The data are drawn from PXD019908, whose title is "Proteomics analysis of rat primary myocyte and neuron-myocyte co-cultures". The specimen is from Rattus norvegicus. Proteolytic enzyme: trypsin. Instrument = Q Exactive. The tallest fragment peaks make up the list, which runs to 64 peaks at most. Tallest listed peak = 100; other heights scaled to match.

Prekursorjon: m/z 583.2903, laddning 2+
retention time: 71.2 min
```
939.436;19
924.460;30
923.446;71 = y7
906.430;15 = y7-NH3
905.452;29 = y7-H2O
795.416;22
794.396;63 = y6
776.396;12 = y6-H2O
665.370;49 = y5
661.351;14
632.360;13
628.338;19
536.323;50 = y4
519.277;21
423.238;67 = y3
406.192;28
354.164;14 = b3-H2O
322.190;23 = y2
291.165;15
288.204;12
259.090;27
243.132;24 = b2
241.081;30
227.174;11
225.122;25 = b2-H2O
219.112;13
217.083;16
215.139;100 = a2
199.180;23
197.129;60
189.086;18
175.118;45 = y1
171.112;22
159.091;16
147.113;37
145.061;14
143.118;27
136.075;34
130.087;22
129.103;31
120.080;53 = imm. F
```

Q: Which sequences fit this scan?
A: ELEEEITFR
Confidence: 99%

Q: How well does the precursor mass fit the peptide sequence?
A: Using the theoretical m/z of 583.2904, one obtains an error of -0.2 ppm.

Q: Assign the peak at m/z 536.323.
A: Assignment for m/z 536.323: y4, i.e. the last 4 residues (ITFR), charge 1+.